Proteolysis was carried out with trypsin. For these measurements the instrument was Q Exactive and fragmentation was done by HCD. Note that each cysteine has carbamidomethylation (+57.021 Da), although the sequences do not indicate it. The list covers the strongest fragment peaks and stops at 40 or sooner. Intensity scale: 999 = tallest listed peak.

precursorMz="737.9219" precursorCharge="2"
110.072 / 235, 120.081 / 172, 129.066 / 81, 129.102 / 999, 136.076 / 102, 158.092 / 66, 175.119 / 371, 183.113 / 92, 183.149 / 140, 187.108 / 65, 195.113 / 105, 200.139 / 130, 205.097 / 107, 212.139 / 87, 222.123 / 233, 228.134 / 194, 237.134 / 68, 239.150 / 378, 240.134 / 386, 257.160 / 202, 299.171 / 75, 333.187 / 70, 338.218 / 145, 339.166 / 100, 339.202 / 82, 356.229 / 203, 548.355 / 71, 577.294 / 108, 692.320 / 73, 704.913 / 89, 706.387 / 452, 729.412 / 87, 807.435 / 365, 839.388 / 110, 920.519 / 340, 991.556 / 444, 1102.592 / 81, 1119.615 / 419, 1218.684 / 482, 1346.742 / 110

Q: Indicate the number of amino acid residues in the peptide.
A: Length: 13 residues.

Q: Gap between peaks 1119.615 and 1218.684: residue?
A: Subtraction gives 99.069, which matches the residue mass of valine (V) (99.068).

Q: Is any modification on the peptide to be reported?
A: None.

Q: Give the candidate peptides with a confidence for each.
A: KQVQALTPYLSAR (near certain)

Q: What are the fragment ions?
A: 1218.684 [y11] | 706.387 [y6] | 991.556 [y9] | 1119.615 [y10] | 240.134 [b2-NH3] | 239.150 [b2-H2O] | 175.119 [y1] | 807.435 [y7] | 920.519 [y8] | 356.229 [b3] | 257.160 [b2] | 228.134 [internal-QV] | 338.218 [b3-H2O] | 200.139 [internal-QV-CO] | 1346.742 [y12] | 136.076 [imm(Y)] | 729.412 [parent-NH3++] | 339.202 [b3-NH3] | 1102.592 [y10-NH3] | 299.171 [internal-VQA] | 333.187 [y3] | 158.092 [y1-NH3]